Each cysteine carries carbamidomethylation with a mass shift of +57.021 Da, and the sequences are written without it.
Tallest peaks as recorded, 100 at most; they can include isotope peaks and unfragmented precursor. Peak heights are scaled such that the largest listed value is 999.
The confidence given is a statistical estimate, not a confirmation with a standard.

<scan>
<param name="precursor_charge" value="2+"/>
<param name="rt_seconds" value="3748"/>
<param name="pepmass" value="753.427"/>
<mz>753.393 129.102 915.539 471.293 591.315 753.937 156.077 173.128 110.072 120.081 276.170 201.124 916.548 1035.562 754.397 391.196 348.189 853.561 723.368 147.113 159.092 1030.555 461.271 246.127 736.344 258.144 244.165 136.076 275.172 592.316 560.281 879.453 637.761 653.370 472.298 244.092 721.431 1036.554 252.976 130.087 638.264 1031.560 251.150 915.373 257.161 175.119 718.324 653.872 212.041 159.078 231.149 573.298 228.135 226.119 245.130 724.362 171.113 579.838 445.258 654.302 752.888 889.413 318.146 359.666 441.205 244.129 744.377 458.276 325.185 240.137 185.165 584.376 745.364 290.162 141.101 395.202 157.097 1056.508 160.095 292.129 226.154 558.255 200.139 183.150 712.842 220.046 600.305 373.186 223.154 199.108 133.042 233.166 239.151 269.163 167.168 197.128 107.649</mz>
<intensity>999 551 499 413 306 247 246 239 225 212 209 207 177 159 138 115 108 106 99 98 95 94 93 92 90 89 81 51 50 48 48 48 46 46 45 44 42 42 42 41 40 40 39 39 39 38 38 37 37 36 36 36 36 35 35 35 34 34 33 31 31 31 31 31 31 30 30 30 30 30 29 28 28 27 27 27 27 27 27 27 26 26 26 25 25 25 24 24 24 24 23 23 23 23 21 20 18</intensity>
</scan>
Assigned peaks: 110.072 is imm(H), 120.081 is imm(F), 129.102 is y1-H2O, 130.087 is y1-NH3, 147.113 is y1, 173.128 is a2, 197.128 is internal-PV, 200.139 is internal-VQ-CO, 201.124 is b2, 223.154 is internal-HL-CO, 228.135 is internal-VQ, 244.129 is internal-KD, 251.150 is internal-HL, 257.161 is y2-H2O, 258.144 is y2-NH3, 275.172 is y2, 276.170 is internal-FK, 325.185 is internal-PVQ, 348.189 is b3, 391.196 is internal-FKD, 445.258 is internal-PPHL, 458.276 is y8++, 471.293 is y4, 472.298 is y4 13C, 573.298 is b5-H2O, 579.838 is y10++, 584.376 is y5, 591.315 is b5, 592.316 is b5 13C, 653.370 is y11++, 653.872 is y11++ 13C, 721.431 is y6, 915.539 is y8, 916.548 is y8 13C, 1030.555 is y9, 1031.560 is y9 13C, 1035.562 is b9
Candidate: SIFKDPPHLPVQK
Confidence in the match: confident
Other contenders: n/a
Molecular formula: C71H112N18O18
Monoisotopic mass: 1504.8402 Da
Matched intensity: 54%
Backbone bonds with an ion: 9 of 12
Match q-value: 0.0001
Species: Nematostella vectensis
Measured neutral mass: 1504.839 Da

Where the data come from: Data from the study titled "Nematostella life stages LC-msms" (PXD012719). The sample analysed here came from Nematostella vectensis. The proteins underwent trypsin digestion. MS/MS on Q Exactive, fragmentation by HCD.